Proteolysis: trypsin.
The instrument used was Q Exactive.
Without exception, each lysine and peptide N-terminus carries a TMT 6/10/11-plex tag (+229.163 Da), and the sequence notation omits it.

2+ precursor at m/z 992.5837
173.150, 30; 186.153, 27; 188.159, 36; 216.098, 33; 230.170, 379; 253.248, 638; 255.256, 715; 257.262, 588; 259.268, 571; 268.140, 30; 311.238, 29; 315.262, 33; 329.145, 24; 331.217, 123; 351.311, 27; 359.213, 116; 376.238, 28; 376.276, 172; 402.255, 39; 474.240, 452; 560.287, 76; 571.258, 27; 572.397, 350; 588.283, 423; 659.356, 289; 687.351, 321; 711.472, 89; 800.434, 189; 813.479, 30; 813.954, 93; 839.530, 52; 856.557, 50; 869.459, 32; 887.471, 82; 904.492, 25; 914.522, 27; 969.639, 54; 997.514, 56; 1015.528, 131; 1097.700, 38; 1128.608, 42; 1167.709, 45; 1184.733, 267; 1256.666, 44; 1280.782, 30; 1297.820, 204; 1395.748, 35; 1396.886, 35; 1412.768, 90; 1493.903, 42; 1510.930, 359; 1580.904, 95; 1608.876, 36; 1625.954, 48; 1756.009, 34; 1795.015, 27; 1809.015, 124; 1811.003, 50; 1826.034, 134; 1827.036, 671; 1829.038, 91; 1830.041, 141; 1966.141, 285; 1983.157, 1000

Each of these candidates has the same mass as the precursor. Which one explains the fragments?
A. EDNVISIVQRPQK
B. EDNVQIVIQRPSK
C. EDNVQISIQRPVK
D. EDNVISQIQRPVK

Choose D, EDNVISQIQRPVK.

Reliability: firm
Fragment ions: 230.170 intact tag; 329.145 internal DNV; 331.217 a1; 359.213 b1; 376.276 y1; 474.240 b2; 560.287 a3; 571.258 b3-17; 572.397 y3; 588.283 b3; 659.356 a4; 687.351 b4; 711.472 y4-17; 800.434 b5; 813.479 y12^2; 839.530 y5-17; 856.557 y5; 869.459 b6-18; 887.471 b6; 969.639 y6; 997.514 b7-18; 1015.528 b7; 1097.700 y7; 1128.608 b8; 1167.709 y8-17; 1184.733 y8; 1256.666 b9; 1280.782 y9-17; 1297.820 y9; 1395.748 b10-17; 1396.886 y10; 1412.768 b10; 1493.903 y11-17; 1510.930 y11; 1580.904 a12; 1608.876 b12; 1625.954 y12